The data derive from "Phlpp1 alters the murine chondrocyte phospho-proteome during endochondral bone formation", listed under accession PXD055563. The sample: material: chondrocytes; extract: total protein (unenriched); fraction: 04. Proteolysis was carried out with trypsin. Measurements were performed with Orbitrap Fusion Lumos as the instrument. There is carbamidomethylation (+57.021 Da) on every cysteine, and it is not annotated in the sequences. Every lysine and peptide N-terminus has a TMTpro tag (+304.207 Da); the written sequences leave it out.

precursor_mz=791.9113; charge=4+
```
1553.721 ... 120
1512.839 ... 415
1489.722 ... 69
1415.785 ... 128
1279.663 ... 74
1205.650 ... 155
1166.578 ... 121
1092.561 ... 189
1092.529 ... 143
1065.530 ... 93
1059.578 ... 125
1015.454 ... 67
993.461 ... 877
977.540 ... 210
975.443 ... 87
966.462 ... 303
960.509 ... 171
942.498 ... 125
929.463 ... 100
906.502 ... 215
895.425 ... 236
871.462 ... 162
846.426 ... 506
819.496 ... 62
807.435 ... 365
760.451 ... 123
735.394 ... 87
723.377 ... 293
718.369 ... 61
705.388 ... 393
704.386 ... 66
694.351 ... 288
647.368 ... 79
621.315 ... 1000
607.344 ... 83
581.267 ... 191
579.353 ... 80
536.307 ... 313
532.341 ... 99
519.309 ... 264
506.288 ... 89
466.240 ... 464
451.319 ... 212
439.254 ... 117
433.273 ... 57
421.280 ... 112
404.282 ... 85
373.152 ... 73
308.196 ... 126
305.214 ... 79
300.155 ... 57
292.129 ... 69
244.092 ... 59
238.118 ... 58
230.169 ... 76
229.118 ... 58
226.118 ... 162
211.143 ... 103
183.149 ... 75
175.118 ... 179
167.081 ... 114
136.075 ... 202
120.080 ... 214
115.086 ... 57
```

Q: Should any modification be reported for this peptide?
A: Yes, specifically oxidation on M6.

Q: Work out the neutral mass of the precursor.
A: The neutral mass is 3163.616 Da, from (m/z − 1.00728) × 4.

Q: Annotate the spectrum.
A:
y1: 175.118
y3: 466.240
y4: 581.267
y5: 694.351
y6: 807.435
y7: 906.502
y8: 977.540
y9: 1092.561
y10: 1205.650
y12: 1415.785
y13: 1512.839
b2: 506.288
b3: 621.315
b4: 718.369
b5: 846.426
b6: 993.461
b7: 1092.529
b11: 1553.721
y8-NH3: 960.509
b6-CH4SO: 929.463
b6-H2O: 975.443
b11-CH4SO: 1489.722
int. PL-CO: 183.149
int. PL: 211.143
int. PQ: 226.118
int. LD: 229.118
int. EN: 244.092
int. YQ: 292.129
int. VAE: 300.155
int. PPL: 308.196
int. PQM[+15.9949]: 373.152
int. PPLL: 421.280
int. PLLD: 439.254
int. PPLLD: 536.307
int. PPLLDA: 607.344
imm(F): 120.080
imm(Y): 136.075
tag ion: 305.214

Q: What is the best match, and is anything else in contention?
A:
- SNDPQM[+15.9949]VAENFVPPLLDAVLIDYQR [99%]